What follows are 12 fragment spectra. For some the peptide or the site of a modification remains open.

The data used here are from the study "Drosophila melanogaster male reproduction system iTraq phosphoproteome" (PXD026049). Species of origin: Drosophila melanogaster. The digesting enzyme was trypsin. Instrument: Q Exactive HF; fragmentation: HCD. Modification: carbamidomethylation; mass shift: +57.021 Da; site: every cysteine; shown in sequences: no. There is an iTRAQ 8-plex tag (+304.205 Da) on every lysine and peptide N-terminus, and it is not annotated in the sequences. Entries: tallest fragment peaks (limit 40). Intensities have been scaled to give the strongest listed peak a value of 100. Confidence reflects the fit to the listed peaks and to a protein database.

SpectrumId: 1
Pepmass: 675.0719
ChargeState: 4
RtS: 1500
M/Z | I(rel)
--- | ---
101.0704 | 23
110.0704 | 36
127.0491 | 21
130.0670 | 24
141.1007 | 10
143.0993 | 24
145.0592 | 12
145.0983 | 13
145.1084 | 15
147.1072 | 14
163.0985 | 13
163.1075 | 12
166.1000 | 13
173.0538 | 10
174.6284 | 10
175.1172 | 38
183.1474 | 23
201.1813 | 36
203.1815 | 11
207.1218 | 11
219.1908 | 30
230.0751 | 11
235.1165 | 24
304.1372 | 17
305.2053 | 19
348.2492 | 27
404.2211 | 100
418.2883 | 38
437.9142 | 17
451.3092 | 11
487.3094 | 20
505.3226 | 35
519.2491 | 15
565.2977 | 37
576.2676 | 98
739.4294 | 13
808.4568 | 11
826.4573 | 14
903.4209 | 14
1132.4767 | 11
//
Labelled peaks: 175.1172: y1 +R; 404.2211: y4 +GTA; 519.2491: y5 +D; 576.2676: y6 +G; 903.4209: y10; 1132.4767: y13 +GGN(deam); 418.2883: b1 +L; 505.3226: b2 +S; 739.4294: b4 +PH; 826.4573: b5 +S; 487.3094: b2-H2O; 808.4568: b5-H2O; 565.2977: b8-H3PO4++; 145.0592: int. GN(deam)-CO; 173.0538: int. GN(deam); 207.1218: int. PH-CO; 230.0751: int. GGN(deam); 235.1165: int. PH; 101.0704: immonium Q; 110.0704: immonium H
Peptide candidates: {"LSPHSPHS(ph)PIQGGN(deam)GGNVGDGTAR": "more likely than not, 80%", "LSPHSPHS(ph)PIQGGNGGNVGDGTAR isolated at M+1": "less likely, 5%"}

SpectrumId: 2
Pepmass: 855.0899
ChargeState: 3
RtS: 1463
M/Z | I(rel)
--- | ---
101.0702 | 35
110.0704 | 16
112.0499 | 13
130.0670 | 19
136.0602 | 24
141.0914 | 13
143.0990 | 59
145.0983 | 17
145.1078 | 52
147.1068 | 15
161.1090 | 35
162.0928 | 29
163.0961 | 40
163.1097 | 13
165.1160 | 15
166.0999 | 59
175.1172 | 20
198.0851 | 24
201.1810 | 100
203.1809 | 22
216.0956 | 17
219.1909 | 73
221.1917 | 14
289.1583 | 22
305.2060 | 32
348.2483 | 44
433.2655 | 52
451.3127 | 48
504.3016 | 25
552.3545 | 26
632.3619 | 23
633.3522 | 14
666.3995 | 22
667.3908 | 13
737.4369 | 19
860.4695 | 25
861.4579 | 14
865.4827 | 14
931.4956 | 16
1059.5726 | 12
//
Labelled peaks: 451.3127: y1 +K; 552.3545: y2 +T; 666.3995: y3 +N; 737.4369: y4 +A; 433.2655: b1 +Q; 504.3016: b2 +A; 632.3619: b3 +Q; 860.4695: b5 +LD; 931.4956: b6 +A; 101.0702: immonium Q
Peptide candidates: {"QAQLDAQS(ph)QSQEQANTK": "about even, 55%", "QAQLDAQSQS(ph)QEQANTK": "about even, 45%"}

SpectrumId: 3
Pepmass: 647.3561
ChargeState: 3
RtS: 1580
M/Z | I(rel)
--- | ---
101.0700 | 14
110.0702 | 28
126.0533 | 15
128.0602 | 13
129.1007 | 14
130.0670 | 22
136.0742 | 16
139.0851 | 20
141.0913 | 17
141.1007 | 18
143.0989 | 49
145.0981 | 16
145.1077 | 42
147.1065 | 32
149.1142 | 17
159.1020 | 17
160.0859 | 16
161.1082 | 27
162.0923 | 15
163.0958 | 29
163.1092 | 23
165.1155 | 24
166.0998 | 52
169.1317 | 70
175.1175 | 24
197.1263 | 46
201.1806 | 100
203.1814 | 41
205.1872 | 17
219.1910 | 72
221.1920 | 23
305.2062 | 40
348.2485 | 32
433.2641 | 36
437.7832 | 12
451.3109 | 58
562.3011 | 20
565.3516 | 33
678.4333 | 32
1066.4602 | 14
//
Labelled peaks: 451.3109: y1 +K; 565.3516: y2 +N; 678.4333: y3 +I; 437.7832: y5++ +PV; 433.2641: b1 +Q; 562.3011: b2 +E; 101.0700: immonium Q; 305.2062: cleaved tag
Peptide candidates: {"QESSN(deam)GGTPVINK": "more likely than not, 75%"}

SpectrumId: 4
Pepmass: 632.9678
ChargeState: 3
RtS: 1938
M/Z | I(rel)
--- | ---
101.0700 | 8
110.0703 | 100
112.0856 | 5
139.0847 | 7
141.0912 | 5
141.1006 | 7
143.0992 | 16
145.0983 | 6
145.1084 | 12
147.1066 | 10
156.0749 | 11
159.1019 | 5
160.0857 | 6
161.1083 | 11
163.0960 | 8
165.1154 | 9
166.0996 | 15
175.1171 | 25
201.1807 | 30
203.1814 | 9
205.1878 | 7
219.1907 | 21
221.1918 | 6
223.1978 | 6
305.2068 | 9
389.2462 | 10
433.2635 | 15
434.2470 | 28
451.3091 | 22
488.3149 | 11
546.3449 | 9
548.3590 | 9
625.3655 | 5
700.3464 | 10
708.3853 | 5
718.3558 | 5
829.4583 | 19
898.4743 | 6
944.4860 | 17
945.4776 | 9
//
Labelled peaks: 175.1171: y1 +R; 389.2462: y3 +LT; 488.3149: y4 +V; 625.3655: y5 +H; 829.4583: y7 +GF; 944.4860: y8 +N(deam); 434.2470: b1 +E; 718.3558: b4-H3PO4; 101.0700: immonium Q; 110.0703: immonium H; 112.0856: immonium R-NH3; 305.2068: cleaved tag
Peptide candidates: {"ES(ph)SQHN(deam)GFHVLTR": "highly likely, 85%"}
Order taken from the database: S2-H5, G7-F8, L11-T12

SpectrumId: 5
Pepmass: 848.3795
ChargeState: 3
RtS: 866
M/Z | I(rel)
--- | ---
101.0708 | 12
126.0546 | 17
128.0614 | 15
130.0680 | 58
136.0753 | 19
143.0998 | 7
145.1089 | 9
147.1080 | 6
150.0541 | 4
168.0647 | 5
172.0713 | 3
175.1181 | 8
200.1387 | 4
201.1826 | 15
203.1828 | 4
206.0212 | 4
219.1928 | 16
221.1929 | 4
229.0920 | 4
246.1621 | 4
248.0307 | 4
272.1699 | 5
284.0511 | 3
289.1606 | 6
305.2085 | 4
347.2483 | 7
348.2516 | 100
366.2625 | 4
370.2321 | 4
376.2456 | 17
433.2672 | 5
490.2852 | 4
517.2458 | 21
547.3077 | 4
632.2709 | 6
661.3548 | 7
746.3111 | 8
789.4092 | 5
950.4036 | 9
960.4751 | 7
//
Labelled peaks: 175.1181: y1 +R; 289.1606: y2 +N; 517.2458: y5 +GGN; 632.2709: y6 +N(deam); 746.3111: y7 +N; 950.4036: y9 +GF; 376.2456: b1 +A; 433.2672: b2 +G; 490.2852: b3 +G; 547.3077: b4 +G; 661.3548: b5 +N; 789.4092: b6 +Q; 960.4751: b8 +GN; 348.2516: a1; 172.0713: int. GN; 229.0920: int. NN; 101.0708: immonium Q; 136.0753: immonium Y; 305.2085: cleaved tag
Peptide candidates: {"AGGGNQGNYGGNNQGFNN(deam)GGNNR": "almost certain, 98%"}
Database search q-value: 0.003
Order taken from the database: G7-N8, Y9-Q14, G15-F16, G19-N21

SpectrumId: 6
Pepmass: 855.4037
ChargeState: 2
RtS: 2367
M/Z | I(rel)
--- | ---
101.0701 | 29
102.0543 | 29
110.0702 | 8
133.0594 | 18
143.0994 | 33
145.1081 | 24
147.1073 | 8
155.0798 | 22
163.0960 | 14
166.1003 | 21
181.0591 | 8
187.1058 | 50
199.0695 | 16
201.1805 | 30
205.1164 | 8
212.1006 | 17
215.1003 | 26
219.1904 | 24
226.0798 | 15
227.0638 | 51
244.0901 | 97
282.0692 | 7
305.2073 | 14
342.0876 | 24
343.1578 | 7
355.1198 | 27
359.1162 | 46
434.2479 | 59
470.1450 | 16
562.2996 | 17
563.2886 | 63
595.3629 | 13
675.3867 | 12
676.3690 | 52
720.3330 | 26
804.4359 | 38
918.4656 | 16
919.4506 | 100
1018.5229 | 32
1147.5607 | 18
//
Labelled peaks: 205.1164: y2 +VS; 434.2479: b1 +E; 563.2886: b2 +Q(deam); 676.3690: b3 +I; 804.4359: b4 +Q; 919.4506: b5 +D; 1018.5229: b6 +V; 1147.5607: b7 +E; 187.1058: y2-H2O; 343.1578: int. QDV; 359.1162: int. DQD; 101.0701: immonium Q; 102.0543: immonium E; 305.2073: cleaved tag
Peptide candidates: {"EQ(deam)IQDVEDQDVS": "highly likely, 85%", "EQIQ(deam)DVEDQDVS": "less likely, 10%"}
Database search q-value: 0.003
Order taken from the database: D8-D10, V11-S12

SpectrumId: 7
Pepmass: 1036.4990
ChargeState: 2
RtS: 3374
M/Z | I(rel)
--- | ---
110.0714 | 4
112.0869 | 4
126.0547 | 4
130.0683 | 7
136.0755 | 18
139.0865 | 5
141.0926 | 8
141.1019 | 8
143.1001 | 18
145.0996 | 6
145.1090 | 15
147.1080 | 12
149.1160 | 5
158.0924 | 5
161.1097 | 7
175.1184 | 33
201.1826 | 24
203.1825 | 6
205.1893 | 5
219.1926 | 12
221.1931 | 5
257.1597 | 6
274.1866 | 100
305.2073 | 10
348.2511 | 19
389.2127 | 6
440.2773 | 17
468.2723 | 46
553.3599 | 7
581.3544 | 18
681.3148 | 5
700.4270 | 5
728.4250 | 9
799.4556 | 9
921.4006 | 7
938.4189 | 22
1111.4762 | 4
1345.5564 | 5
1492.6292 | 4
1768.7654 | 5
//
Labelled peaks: 175.1184: y1 +R; 274.1866: y2 +V; 389.2127: y3 +D; 681.3148: y5 +YE; 938.4189: y7 +QE; 468.2723: b1 +Y; 581.3544: b2 +L; 728.4250: b3 +F; 799.4556: b4 +A; 158.0924: y1-NH3; 257.1597: y2-NH3; 921.4006: y7-NH3; 440.2773: a1; 553.3599: a2; 700.4270: a3; 112.0869: immonium R-NH3; 136.0755: immonium Y
Peptide candidates: {"YLFAYGN(deam)QEYEDVR": "more likely than not, 70%", "YLFAYGNQEYEDVR isolated at M+1": "less likely, 25%"}

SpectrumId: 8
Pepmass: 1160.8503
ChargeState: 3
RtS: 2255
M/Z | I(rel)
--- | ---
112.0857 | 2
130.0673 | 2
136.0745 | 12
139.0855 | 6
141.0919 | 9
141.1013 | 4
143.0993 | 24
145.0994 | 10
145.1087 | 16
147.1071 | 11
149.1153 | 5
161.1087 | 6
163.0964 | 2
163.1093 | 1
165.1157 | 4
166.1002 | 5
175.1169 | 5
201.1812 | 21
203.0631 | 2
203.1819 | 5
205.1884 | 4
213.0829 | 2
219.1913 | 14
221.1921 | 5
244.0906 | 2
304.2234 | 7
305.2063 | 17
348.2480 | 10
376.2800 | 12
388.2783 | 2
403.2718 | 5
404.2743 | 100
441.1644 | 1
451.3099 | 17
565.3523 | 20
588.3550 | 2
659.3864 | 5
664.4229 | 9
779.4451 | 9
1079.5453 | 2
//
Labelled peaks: 451.3099: y1 +K; 565.3523: y2 +N; 664.4229: y3 +V; 779.4451: y4 +D; 1079.5453: y7 +DNA; 404.2743: b1 +V; 588.3550: b3 +PS; 659.3864: b4 +A; 376.2800: a1; 203.0631: int. DS; 213.0829: int. PD; 244.0906: int. NE; 441.1644: int. PDGGN; 136.0745: immonium Y; 305.2063: cleaved tag
Peptide candidates: {"VPSAPDGGNYNEDDEDSN(deam)GYDNADVNK": "about even, 45%", "VPSAPDGGNYNEDDEDSNGYDNADVNK isolated at M+1": "less likely, 25%", "VPSAPDGGNYN(deam)EDDEDSNGYDNADVNK": "less likely, 10%", "VPSAPDGGN(deam)YNEDDEDSNGYDNADVNK": "less likely, 10%"}

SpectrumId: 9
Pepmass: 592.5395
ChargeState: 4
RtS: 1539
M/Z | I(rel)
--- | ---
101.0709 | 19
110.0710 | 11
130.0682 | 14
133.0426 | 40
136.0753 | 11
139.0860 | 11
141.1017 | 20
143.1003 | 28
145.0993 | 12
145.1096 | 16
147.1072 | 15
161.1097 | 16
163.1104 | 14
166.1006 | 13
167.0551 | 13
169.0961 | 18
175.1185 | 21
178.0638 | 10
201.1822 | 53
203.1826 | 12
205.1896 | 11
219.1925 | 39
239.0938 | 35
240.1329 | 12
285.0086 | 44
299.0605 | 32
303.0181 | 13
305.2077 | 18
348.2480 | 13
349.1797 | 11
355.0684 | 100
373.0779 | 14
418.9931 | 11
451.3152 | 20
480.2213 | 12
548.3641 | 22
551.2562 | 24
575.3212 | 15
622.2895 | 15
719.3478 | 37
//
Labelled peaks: 175.1185: y1 +R; 349.1797: y3 +SS; 480.2213: y4 +M; 551.2562: y5 +A; 622.2895: y6 +A; 719.3478: y7 +P; 575.3212: b6-H3PO4++; 101.0709: immonium Q; 133.0426: immonium C(cam)
Peptide candidates: {"KNS(ph)N(deam)GGLCQPAAMSSR": "more likely than not, 75%", "KN(deam)S(ph)NGGLCQPAAMSSR": "less likely, 10%"}

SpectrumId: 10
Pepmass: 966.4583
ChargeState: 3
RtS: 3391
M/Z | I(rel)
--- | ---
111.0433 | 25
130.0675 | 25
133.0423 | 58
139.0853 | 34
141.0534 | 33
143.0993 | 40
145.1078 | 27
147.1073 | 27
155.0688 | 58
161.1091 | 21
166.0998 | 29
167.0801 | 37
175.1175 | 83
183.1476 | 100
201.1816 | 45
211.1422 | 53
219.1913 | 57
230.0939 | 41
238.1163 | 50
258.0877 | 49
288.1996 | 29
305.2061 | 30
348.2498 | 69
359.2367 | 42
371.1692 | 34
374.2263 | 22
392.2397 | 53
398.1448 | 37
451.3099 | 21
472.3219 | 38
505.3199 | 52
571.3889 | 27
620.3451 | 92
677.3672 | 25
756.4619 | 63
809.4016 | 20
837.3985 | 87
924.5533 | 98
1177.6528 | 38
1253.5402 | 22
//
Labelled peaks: 175.1175: y1 +R; 288.1996: y2 +L; 359.2367: y3 +A; 472.3219: y4 +L; 571.3889: y5 +V; 756.4619: y7 +GQ; 924.5533: y9 +PA; 1253.5402: y23++; 392.2397: b1 +S; 505.3199: b2 +I; 620.3451: b3 +N(deam); 677.3672: b4 +G; 837.3985: b5 +C; 1177.6528: y12-H2O; 809.4016: a5; 183.1476: int. PI-CO; 211.1422: int. PI; 230.0939: int. CP-CO; 258.0877: int. CP; 371.1692: int. PIC; 133.0423: immonium C(cam)
Peptide candidates: {"SIN(deam)GCPCAS(ph)PICPSSPAGQVLALR": "highly likely, 90%"}
Order taken from the database: P6-S15, P16-A17, G18-Q19

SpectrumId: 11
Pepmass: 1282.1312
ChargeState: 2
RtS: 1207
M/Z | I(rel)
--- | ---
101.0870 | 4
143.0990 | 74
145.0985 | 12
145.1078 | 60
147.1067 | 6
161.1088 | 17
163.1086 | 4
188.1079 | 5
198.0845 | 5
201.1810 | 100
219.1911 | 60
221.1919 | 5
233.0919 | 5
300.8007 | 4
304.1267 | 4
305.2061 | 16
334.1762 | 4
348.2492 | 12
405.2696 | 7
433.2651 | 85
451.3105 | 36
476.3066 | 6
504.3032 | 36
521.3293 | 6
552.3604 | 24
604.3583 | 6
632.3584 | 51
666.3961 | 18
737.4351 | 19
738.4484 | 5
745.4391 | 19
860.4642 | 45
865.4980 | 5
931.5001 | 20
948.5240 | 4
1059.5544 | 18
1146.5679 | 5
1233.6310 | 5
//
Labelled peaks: 451.3105: y1 +K; 552.3604: y2 +T; 666.3961: y3 +N; 737.4351: y4 +A; 865.4980: y5 +Q; 433.2651: b1 +Q; 504.3032: b2 +A; 632.3584: b3 +Q; 745.4391: b4 +L; 860.4642: b5 +D; 931.5001: b6 +A; 1059.5544: b7 +Q; 405.2696: a1; 476.3066: a2; 604.3583: a3; 305.2061: cleaved tag
Peptide candidates: {"QAQLDAQS(ph)QSQEQANTK": "about even, 50%", "QAQLDAQSQS(ph)QEQANTK": "about even, 50%"}

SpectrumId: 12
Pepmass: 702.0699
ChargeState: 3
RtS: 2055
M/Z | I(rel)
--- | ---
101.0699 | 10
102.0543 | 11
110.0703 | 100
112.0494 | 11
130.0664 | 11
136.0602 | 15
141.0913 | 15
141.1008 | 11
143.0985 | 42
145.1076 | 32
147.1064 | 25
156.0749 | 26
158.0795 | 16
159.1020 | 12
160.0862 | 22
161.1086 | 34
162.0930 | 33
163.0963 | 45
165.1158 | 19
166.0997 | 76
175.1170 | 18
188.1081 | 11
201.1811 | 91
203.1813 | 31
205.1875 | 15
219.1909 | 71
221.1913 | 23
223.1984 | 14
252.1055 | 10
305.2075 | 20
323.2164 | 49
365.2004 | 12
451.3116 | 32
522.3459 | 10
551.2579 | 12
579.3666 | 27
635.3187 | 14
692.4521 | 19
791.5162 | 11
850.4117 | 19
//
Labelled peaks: 451.3116: y1 +K; 522.3459: y2 +A; 579.3666: y3 +G; 692.4521: y4 +I; 791.5162: y5 +V; 635.3187: b3 +SQN(deam); 850.4117: b5 +TN; 551.2579: b7++ +HN; 101.0699: immonium Q; 110.0703: immonium H; 305.2075: cleaved tag
Peptide candidates: {"SQN(deam)TNHNVIVIGAK": "highly likely, 85%", "SQ(deam)NTNHNVIVIGAK": "less likely, 5%"}
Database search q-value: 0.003
Order taken from the database: S1-N3, T4-N5, H6-N7, V8-I9